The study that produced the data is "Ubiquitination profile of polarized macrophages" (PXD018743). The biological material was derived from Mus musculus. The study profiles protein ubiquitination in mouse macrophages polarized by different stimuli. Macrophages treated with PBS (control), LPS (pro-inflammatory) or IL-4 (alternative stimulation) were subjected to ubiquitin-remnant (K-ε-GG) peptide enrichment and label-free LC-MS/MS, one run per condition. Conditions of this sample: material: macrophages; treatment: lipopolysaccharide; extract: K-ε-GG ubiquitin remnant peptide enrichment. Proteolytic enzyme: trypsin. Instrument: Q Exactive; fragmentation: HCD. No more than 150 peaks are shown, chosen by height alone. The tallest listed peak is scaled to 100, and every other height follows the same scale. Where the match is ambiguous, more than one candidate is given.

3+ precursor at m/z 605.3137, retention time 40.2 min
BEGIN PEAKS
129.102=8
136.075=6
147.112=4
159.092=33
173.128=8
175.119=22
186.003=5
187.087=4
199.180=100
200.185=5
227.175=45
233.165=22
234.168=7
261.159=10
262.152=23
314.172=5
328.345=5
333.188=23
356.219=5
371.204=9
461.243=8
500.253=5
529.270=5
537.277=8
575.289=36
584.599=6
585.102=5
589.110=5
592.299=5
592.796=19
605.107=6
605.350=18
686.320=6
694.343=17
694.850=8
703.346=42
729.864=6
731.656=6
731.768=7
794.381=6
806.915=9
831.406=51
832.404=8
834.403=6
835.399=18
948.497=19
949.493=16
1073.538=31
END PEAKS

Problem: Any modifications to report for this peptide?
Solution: Yes; a diglycine remnant of ubiquitin on K7.

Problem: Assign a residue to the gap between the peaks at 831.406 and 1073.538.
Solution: The interval measures 242.132 and matches lysine (K) with a diglycine remnant of ubiquitin, residue mass 242.138.

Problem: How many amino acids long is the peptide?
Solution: Residue count: 14.

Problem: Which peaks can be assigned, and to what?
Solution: y(1)+ 175.12, y(2)+ 262.15, y(3)+ 333.19, y(4)+ 461.24, y(5)+ 575.29, y(6)+ 703.35, y(7)+ 831.41, y(8)+ 1073.54, y(8)++ 537.28, y(10)++ 694.34, y(11)++ 729.86, y(12)++ 794.38, b(2)+ 227.18, b(3)+ 356.22, y(6)-NH3+ 686.32, y(9)-H2O++ 592.30, y(9)-NH3++ 592.80, a(2)+ 199.18, int(LEA) 314.17, int(QK[GG]) 371.20, int(LEAW) 500.25, imm. W 159.09, a(2)+ M+1 200.19, y(10)++ M+1 694.85, y(7)+ M+1 832.40

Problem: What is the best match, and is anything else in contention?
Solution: LLEAWQK[GG]QQNQASR 99%

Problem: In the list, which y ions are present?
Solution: y1, y2, y3, y4, y5, y6, y7, y8, y10, y11 and y12.

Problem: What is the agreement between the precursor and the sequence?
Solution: Using the theoretical m/z of 605.3150, one obtains an error of -2.1 ppm.

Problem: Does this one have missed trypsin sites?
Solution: None were missed.

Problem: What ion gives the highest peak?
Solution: The identity of the m/z 199.180 peak is a(2)+: the first 2 residues (LL), charge 1+, minus CO.